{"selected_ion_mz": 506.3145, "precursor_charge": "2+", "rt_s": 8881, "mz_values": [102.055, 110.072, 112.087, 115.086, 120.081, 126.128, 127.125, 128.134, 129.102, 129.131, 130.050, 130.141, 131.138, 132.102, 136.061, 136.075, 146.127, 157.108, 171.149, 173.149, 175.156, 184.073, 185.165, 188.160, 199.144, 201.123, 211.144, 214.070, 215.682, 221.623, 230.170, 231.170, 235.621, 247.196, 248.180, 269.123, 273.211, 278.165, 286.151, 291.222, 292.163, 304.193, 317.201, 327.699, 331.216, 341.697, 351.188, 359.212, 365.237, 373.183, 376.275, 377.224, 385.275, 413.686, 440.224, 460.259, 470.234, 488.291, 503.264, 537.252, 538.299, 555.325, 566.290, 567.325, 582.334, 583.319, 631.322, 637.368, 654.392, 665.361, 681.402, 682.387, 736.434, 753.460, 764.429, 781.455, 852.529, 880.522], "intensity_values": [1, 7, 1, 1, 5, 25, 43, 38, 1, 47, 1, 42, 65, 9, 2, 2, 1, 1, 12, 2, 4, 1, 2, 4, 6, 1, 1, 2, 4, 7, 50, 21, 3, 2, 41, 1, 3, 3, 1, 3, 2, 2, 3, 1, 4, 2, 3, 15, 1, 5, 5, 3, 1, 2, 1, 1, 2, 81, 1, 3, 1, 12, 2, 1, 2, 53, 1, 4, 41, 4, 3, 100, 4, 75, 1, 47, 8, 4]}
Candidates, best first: {"QLMPLVVVL": "90%"}
Elemental formula: C48H86N10O11S; Theoretical neutral mass: 1010.6198 Da; Precursor mass error: -5.3 ppm; Explained intensity: 39%; Bond coverage: 6 of 8; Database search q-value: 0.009; Source protein: Histamine H1 receptor (HRH1, P35367); Residues: 26-34; Taxon: Homo sapiens; Precursor neutral mass: 1010.614 Da
Fragment annotation:
- y1, 132.10
- y2, 231.17
- b3, 373.18
- b4, 470.23
- b5, 583.32
- b6, 682.39
- b7, 781.46
- b8, 880.52
- b5-NH3, 566.29
- b6-NH3, 665.36
- b7-NH3, 764.43
- a5, 555.33
- a6, 654.39
- a7, 753.46
- a8, 852.53

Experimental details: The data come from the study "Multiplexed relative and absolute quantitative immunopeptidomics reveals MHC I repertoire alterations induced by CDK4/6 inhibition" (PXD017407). Derived from Homo sapiens. The peptides were not produced by a protease digestion step. Instrument: Q Exactive HF, HCD.